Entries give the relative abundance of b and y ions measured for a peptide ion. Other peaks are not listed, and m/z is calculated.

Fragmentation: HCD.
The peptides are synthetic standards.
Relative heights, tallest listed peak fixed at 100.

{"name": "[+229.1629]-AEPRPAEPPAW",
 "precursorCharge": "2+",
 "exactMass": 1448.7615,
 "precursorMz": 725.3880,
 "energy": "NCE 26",
 "ms2": [[205.097,5,"y1"],[276.134,2,"y2"],[301.207,10,"b1"],[373.187,10,"y3"],[426.250,5,"b6²⁺"],[430.250,64,"b2"],[470.240,100,"y4"],[490.772,72,"b7²⁺"],[539.298,25,"b8²⁺"],[587.825,21,"b9²⁺"],[623.343,61,"b10²⁺"],[683.404,9,"b4"],[767.372,6,"y7"],[851.494,3,"b6"],[980.536,53,"b7"],[1020.526,59,"y9"],[1149.569,8,"y10"],[1245.679,6,"b10"]]}

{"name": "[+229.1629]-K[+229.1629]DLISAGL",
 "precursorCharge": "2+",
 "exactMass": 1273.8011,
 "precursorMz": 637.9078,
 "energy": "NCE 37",
 "ms2": [[132.102,9,"y1"],[189.123,22,"y2"],[260.160,4,"y3"],[347.193,2,"y4"],[464.815,76,"b4²⁺"],[508.331,100,"b5²⁺"],[543.850,36,"b6²⁺"],[572.361,31,"b7²⁺"],[587.428,4,"b1"],[702.455,13,"b2"],[815.539,11,"b3"],[928.623,7,"b4"],[1015.655,2,"b5"]]}

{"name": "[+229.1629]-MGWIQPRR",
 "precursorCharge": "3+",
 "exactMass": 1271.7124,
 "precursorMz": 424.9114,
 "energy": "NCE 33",
 "ms2": [[175.119,55,"y1"],[214.640,13,"y3²⁺"],[278.669,5,"y4²⁺"],[331.220,2,"y2"],[335.211,6,"y5²⁺"],[361.211,8,"b1"],[418.232,41,"b2"],[428.273,39,"y3"],[456.762,23,"y7²⁺"],[549.808,14,"b7²⁺"],[556.331,9,"y4"],[604.311,100,"b3"],[669.415,3,"y5"],[717.396,25,"b4"],[845.454,5,"b5"],[912.516,2,"y7"]]}

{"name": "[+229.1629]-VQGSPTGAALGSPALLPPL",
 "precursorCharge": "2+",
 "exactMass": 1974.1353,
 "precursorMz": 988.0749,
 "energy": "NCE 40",
 "ms2": [[229.155,100,"y2"],[326.207,85,"y3"],[329.239,11,"b1"],[457.297,12,"b2"],[514.319,8,"b3"],[601.351,28,"b4"],[799.451,7,"b6"],[856.473,14,"b7"],[927.510,24,"b8"],[998.547,33,"b9"],[1111.631,12,"b10"],[1168.652,8,"b11"],[1255.684,10,"b12"],[1423.774,4,"b14"],[1536.858,1,"b15"]]}

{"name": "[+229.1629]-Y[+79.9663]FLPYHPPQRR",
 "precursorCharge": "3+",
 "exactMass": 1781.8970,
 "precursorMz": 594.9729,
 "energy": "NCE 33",
 "ms2": [[175.119,40,"y1"],[278.669,4,"y4²⁺"],[327.196,100,"y5²⁺"],[331.220,1,"y2"],[395.725,20,"y6²⁺"],[459.279,2,"y3"],[473.200,4,"b1"],[525.783,25,"y8²⁺"],[556.331,15,"y4"],[565.767,20,"b6²⁺"],[582.325,2,"y9²⁺"],[614.294,3,"b7²⁺"],[620.268,9,"b2"],[653.384,50,"y5"],[655.859,2,"y10²⁺"],[726.849,2,"b9²⁺"],[733.352,37,"b3"],[790.443,3,"y6"],[804.900,19,"b10²⁺"],[830.405,2,"b4"],[993.468,33,"b5"],[1050.559,2,"y8"],[1130.527,15,"b6"]]}

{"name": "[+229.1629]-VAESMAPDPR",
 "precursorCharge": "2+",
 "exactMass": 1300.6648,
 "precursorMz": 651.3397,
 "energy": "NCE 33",
 "ms2": [[175.119,6,"y1"],[272.172,100,"y2"],[329.239,4,"b1"],[400.276,3,"b2"],[529.318,5,"b3"],[616.350,4,"b4"],[747.391,6,"b5"],[818.428,10,"b6"],[1030.508,39,"b8"]]}

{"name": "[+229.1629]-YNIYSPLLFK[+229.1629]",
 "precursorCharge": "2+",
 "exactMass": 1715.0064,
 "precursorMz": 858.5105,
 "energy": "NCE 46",
 "ms2": [[376.276,30,"y1"],[393.234,47,"b1"],[507.276,100,"b2"],[523.344,25,"y2"],[620.361,34,"b3"],[636.428,12,"y3"],[749.512,2,"y4"],[783.424,17,"b4"],[846.565,8,"y5"],[870.456,14,"b5"],[933.597,2,"y6"],[1080.593,2,"b7"]]}

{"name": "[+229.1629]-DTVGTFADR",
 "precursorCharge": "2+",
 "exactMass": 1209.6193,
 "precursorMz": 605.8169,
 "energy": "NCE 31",
 "ms2": [[175.119,88,"y1"],[290.146,2,"y2"],[345.197,27,"b1"],[361.183,2,"y3"],[446.245,16,"b2"],[508.251,3,"y4"],[545.313,21,"b3"],[602.335,17,"b4"],[609.299,5,"y5"],[666.321,18,"y6"],[703.382,41,"b5"],[765.389,15,"y7"],[850.451,27,"b6"],[866.437,46,"y8"],[921.488,19,"b7"],[1036.515,100,"b8"]]}

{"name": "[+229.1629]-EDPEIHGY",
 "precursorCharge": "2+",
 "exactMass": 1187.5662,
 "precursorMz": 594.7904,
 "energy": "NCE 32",
 "ms2": [[182.081,2,"y1"],[239.103,2,"y2"],[359.213,3,"b1"],[376.162,34,"y3"],[474.240,56,"b2"],[475.743,25,"b6²⁺"],[489.246,7,"y4"],[504.253,18,"b7²⁺"],[571.292,4,"b3"],[700.335,80,"b4"],[715.341,16,"y6"],[813.419,100,"b5"],[950.478,2,"b6"]]}

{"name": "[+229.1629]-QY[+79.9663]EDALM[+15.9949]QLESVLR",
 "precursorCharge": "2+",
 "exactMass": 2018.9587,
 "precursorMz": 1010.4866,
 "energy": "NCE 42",
 "ms2": [[175.119,100,"y1"],[288.203,24,"y2"],[358.229,77,"b1"],[387.271,14,"y3"],[474.303,50,"y4"],[601.258,10,"b2"],[603.346,10,"y5"],[716.430,19,"y6"],[730.301,12,"b3"],[844.489,15,"y7"],[845.328,74,"b4"],[916.365,51,"b5"],[1029.449,37,"b6"]]}

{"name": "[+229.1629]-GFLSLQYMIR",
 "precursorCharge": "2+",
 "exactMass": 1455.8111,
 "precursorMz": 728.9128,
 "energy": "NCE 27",
 "ms2": [[175.119,100,"y1"],[287.192,18,"b1"],[288.203,10,"y2"],[434.260,40,"b2"],[547.344,40,"b3"],[582.307,13,"y4"],[585.821,10,"y9²⁺"],[634.376,19,"b4"],[747.460,22,"b5"],[875.519,71,"b6"],[910.482,33,"y7"],[1038.582,36,"b7"],[1169.623,52,"b8"],[1170.634,41,"y9"],[1282.707,40,"b9"]]}